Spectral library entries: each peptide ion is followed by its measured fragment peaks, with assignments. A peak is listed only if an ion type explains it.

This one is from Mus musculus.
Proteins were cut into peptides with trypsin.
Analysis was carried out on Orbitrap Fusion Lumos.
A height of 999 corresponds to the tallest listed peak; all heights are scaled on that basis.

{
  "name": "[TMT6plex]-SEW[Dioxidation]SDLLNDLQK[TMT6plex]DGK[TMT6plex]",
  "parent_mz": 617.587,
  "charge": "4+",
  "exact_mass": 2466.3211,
  "peak_mz": [101.071, 102.055, 203.066, 230.076, 230.170, 343.161, 376.275, 418.249, 433.297, 446.244, 453.294, 486.322, 508.811, 517.323, 548.324, 573.865, 631.379, 646.303, 664.313, 679.889, 688.400, 736.430, 736.931, 744.942, 751.344, 792.972, 801.486, 848.361, 866.371, 951.462, 961.445, 979.455, 1092.540],
  "y": [49, 118, 58, 59, 620, 93, 360, 51, 384, 239, 325, 41, 91, 422, 236, 424, 290, 111, 106, 200, 999, 69, 77, 247, 45, 48, 49, 282, 998, 66, 82, 463, 51],
  "assignment": ["Q immonium", "E immonium", "SD internal", "ND internal", "whole tag", "LND internal", "y(1)+", "a(2)+", "y(2)+", "b(2)+", "y(4)++", "QK[TMT6plex] internal", "y(5)-NH3++", "y(5)++", "y(3)+", "y(6)++", "y(7)++", "b(3)-H2O+", "b(3)+", "y(8)-NH3++", "y(8)++", "y(9)-NH3++", "y(9)-NH3++ 13C", "y(9)++", "b(4)+", "y(10)-NH3++", "y(10)++", "b(5)-H2O+", "b(5)+", "a(6)+", "b(6)-H2O+", "b(6)+", "b(7)+"]
}
Conf.: highly likely

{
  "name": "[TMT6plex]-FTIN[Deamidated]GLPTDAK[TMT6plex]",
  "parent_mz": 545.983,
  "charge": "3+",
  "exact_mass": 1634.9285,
  "peak_mz": [120.080, 171.112, 173.055, 181.097, 199.107, 217.081, 229.118, 230.170, 296.124, 314.134, 332.197, 349.243, 371.718, 376.275, 377.238, 380.723, 385.171, 447.312, 450.291, 460.275, 478.285, 544.330, 562.339, 563.374, 573.358, 591.369, 645.376, 663.387, 706.396, 735.423, 742.429, 760.439, 763.418, 848.506, 858.495, 876.501],
  "y": [26, 159, 12, 27, 118, 14, 13, 180, 51, 86, 13, 36, 42, 296, 99, 425, 18, 472, 22, 34, 225, 15, 513, 53, 35, 231, 51, 511, 245, 106, 90, 374, 999, 381, 16, 470],
  "assignment": ["F immonium", "GL internal", "N[Deamidated]G internal", "PT-H2O internal", "PT internal", "TD internal", "IN[Deamidated] internal", "whole tag", "PTD-H2O internal", "PTD internal", "y(4)++", "a(1)+", "y(5)-H2O++", "y(1)+", "b(1)+", "y(5)++", "PTDA internal", "y(2)+", "a(2)+", "b(2)-H2O+", "b(2)+", "y(3)-H2O+", "y(3)+", "a(3)+", "b(3)-H2O+", "b(3)+", "y(4)-H2O+", "y(4)+", "b(4)+", "a(5)+", "y(5)-H2O+", "y(5)+", "b(5)+", "a(6)+", "b(6)-H2O+", "b(6)+"]
}
Conf.: almost certain

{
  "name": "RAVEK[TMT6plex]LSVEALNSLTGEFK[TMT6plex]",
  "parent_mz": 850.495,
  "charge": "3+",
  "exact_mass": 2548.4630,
  "peak_mz": [102.055, 120.081, 201.123, 228.134, 230.170, 376.275, 407.261, 454.797, 463.804, 498.313, 507.318, 523.343, 547.847, 556.852, 621.374, 634.380, 652.386, 656.892, 691.401, 709.407, 710.874, 713.434, 761.941, 770.456, 792.445, 804.966, 810.455, 813.514, 813.971, 844.816, 861.506, 870.513, 912.032, 921.036, 923.538, 926.596, 992.559, 995.618, 1010.570, 1106.597, 1107.587, 1124.612, 1213.746, 1237.695, 1241.739, 1308.734, 1397.862, 1425.859, 1437.773, 1539.900],
  "y": [63, 250, 47, 45, 957, 704, 109, 138, 53, 96, 163, 547, 79, 253, 551, 77, 207, 759, 114, 913, 51, 613, 100, 437, 77, 196, 999, 83, 359, 90, 73, 204, 52, 69, 271, 82, 61, 57, 345, 55, 67, 447, 59, 120, 123, 78, 76, 52, 69, 55],
  "assignment": ["E immonium", "F immonium", "LS internal", "LN internal", "whole tag", "y(1)+", "b(5)++", "b(6)-H2O++", "b(6)++", "b(7)-H2O++", "b(7)++", "y(2)+", "b(8)-H2O++", "b(8)++", "b(9)++", "y(3)-H2O+", "y(3)+", "b(10)++", "y(4)-H2O+", "y(4)+", "y(11)-NH3++", "b(11)++", "b(12)-NH3++", "b(12)++", "y(5)-H2O+", "b(13)-H2O++", "y(5)+", "b(5)+", "b(13)++", "precursor-NH3+++", "b(14)-H2O++", "b(14)++", "b(15)-H2O++", "b(15)++", "y(6)+", "b(6)+", "y(7)-H2O+", "b(7)-H2O+", "y(7)+", "y(8)-H2O+", "y(8)-NH3+", "y(8)+", "a(9)+", "y(9)+", "b(9)+", "y(10)+", "a(11)+", "b(11)+", "y(11)+", "b(12)+"]
}
Conf.: almost certain